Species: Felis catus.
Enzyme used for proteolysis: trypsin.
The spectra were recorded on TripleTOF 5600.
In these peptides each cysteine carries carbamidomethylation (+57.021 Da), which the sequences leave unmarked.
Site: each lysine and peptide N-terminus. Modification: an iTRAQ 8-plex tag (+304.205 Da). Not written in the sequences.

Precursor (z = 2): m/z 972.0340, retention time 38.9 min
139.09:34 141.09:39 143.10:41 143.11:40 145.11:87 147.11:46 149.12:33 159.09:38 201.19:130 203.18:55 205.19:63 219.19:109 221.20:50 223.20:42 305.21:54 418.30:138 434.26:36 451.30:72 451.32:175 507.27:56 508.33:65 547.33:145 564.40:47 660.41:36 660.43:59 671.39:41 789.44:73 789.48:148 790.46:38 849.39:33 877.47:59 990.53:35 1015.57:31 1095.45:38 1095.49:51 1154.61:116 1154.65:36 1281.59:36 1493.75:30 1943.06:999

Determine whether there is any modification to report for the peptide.
Negative.

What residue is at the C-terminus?
It is lysine (K).

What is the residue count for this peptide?
11 residues in total.

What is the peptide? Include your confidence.
LEIEPEWAYGK, probability 0.99

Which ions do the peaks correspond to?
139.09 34 n/a
141.09 39 n/a
143.10 41 n/a
143.11 40 n/a
145.11 87 n/a
147.11 46 n/a
149.12 33 n/a
159.09 38 imm(W)
201.19 130 n/a
203.18 55 n/a
205.19 63 n/a
219.19 109 n/a
221.20 50 n/a
223.20 42 n/a
305.21 54 intact tag
418.30 138 b1
434.26 36 n/a
451.30 72 n/a
451.32 175 y1
507.27 56 n/a
508.33 65 y2
547.33 145 b2
564.40 47 n/a
660.41 36 n/a
660.43 59 b3
671.39 41 y3
789.44 73 n/a
789.48 148 b4
790.46 38 n/a
849.39 33 n/a
877.47 59 n/a
990.53 35 n/a
1015.57 31 b6
1095.45 38 n/a
1095.49 51 n/a
1154.61 116 y7
1154.65 36 n/a
1281.59 36 n/a
1493.75 30 n/a
1943.06 999 n/a

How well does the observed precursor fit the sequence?
The theoretical value, m/z 972.0403, yields a relative error of -6.5 ppm.

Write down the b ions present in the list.
b1, b2, b3, b4 and b6.

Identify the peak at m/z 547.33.
At m/z 547.33: b2, corresponding to the first 2 residues (LE), charge 1+.

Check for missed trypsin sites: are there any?
There are none.